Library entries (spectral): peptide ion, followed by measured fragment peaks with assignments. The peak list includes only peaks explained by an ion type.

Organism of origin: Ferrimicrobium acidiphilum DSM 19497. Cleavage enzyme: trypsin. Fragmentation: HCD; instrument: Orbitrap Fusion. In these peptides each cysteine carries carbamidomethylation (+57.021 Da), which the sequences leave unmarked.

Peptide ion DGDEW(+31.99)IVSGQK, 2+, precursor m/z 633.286
{288.084, 24} (b3)
{332.194, 27} (y3)
{419.227, 100} (y4)
{518.295, 72} (y5)
{631.383, 50} (y6)
{635.193, 21} (b5)
{849.449, 55} (y7)
{978.487, 44} (y8)
How sure: highly likely

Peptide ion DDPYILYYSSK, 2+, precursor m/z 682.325
{129.103, 4} (y1-H2O)
{136.076, 6} (imm Y)
{147.114, 3} (y1)
{203.066, 11} (a2)
{227.176, 1} (internal IL)
{231.062, 9} (b2)
{233.129, 47} (internal PY-CO)
{234.145, 9} (y2)
{249.161, 3} (internal YI-CO)
{261.124, 46} (internal PY)
{277.156, 5} (internal YI)
{303.167, 2} (y3-H2O)
{310.105, 5} (b3-H2O)
{321.177, 24} (y3)
{327.135, 2} (internal YY)
{328.115, 26} (b3)
{374.208, 24} (internal PYI)
{376.150, 2} (internal DPY)
{390.240, 5} (internal YIL)
{440.218, 3} (internal LYY)
{463.184, 10} (a4)
{466.231, 2} (y4-H2O)
{473.168, 3} (b4-H2O)
{484.241, 26} (y4)
{487.294, 6} (internal PYIL)
{491.179, 17} (b4)
{567.299, 56} (y9 2+)
{576.269, 3} (a5)
{604.262, 11} (b5)
{629.295, 4} (y5-H2O)
{647.305, 52} (y5)
{650.355, 5} (internal PYILY)
{717.349, 4} (b6)
{742.376, 2} (y6-H2O)
{760.389, 100} (y6)
{855.456, 4} (y7-H2O)
{873.474, 94} (y7)
{1036.536, 54} (y8)
{1133.588, 29} (y9)
How sure: almost certain